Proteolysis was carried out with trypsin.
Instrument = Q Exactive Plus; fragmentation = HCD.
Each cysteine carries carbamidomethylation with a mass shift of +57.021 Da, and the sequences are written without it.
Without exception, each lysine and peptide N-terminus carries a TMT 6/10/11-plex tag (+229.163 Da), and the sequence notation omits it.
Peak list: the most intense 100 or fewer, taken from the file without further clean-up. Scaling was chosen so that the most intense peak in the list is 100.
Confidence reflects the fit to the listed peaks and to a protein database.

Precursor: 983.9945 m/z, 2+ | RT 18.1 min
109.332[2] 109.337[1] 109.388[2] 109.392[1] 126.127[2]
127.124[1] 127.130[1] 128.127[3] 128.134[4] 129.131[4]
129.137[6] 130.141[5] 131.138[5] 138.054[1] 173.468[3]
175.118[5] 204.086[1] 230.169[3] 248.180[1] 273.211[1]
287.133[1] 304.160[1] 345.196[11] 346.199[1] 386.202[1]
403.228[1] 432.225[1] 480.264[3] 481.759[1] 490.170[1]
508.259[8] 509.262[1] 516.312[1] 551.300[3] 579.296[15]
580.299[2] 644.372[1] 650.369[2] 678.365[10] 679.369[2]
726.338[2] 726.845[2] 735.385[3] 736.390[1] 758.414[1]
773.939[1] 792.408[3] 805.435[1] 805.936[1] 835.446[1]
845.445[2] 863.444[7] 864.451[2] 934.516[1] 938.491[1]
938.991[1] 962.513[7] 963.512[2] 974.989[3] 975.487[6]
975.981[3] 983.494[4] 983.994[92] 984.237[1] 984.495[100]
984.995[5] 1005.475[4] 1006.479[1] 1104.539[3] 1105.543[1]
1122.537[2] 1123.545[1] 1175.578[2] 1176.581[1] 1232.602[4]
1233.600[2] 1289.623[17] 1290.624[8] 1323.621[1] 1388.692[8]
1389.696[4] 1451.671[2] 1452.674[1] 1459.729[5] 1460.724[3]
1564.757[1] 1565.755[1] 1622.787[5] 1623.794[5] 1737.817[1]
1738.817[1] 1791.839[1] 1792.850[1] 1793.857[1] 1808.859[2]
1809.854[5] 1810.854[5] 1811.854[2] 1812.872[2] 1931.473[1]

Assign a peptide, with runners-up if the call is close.
DYAVGGAVCSNQIVER, probability 0.99

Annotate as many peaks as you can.
126.127 tag reporter, 127.124 tag reporter, 127.130 tag reporter, 128.127 tag reporter, 128.134 tag reporter, 129.131 tag reporter, 129.137 tag reporter, 130.141 tag reporter, 131.138 tag reporter, 175.118 y(1), 230.169 whole tag, 287.133 y(2)-NH3, 304.160 y(2), 345.196 b(1), 346.199 b(1) isotope, 386.202 y(3)-NH3, 403.228 y(3), 480.264 a(2), 490.170 int. CSNQ, 508.259 b(2), 509.262 b(2) isotope, 516.312 y(4), 551.300 a(3), 579.296 b(3), 580.299 b(3) isotope, 644.372 y(5), 650.369 a(4), 678.365 b(4), 679.369 b(4) isotope, 735.385 b(5), 736.390 b(5) isotope, 758.414 y(6), 792.408 b(6), 835.446 a(7), 845.445 y(7), 863.444 b(7), 864.451 b(7) isotope, 934.516 a(8), 962.513 b(8), 963.512 b(8) isotope, 974.989 p-H2O 2+, 975.487 p-NH3 2+, 975.981 p-NH3 2+ isotope, 983.994 p 2+, 984.495 p 2+ isotope, 984.995 p 2+ 2nd isotope, 1005.475 y(8), 1006.479 y(8) isotope, 1104.539 y(9), 1105.543 y(9) isotope, 1122.537 b(9), 1123.545 b(9) isotope, 1175.578 y(10), 1176.581 y(10) isotope, 1232.602 y(11), 1233.600 y(11) isotope, 1289.623 y(12), 1290.624 y(12) isotope, 1323.621 b(11), 1388.692 y(13), 1389.696 y(13) isotope, 1451.671 b(12), 1452.674 b(12) isotope, 1459.729 y(14), 1460.724 y(14) isotope, 1564.757 b(13), 1565.755 b(13) isotope, 1622.787 y(15), 1623.794 y(15) isotope

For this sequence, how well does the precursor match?
We calculate m/z 983.9963, so the error is -1.9 ppm.